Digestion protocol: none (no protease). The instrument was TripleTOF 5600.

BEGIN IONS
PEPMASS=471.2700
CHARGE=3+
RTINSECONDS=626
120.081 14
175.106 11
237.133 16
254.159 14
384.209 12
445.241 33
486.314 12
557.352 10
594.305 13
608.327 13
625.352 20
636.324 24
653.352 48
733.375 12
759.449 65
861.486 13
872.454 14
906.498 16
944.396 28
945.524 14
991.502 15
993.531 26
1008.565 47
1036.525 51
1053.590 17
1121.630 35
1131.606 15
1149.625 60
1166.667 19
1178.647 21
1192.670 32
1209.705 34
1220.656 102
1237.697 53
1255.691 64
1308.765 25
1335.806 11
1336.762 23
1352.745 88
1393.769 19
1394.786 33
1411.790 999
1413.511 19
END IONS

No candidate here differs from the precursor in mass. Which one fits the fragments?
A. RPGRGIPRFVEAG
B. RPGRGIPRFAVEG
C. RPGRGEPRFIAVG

RPGRGEPRFIAVG, choice C.

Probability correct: 0.99
Fragment annotation: y2+ = 175.106, y7+ = 759.449, y9+ = 945.524, y12+ = 1255.691, b2+ = 254.159, b6+ = 653.352, b8+ = 906.498, b9+ = 1053.590, b10+ = 1166.667, b11+ = 1237.697, b12+ = 1336.762, b2-NH3+ = 237.133, b6-NH3+ = 636.324, b7-NH3+ = 733.375, b8-NH3++ = 445.241, b9-NH3+ = 1036.525, b10-NH3+ = 1149.625, b11-NH3+ = 1220.656, a6+ = 625.352, a11+ = 1209.705, a12+ = 1308.765, prec+ = 1411.790, internal PGRGEP = 594.305, imm. F = 120.081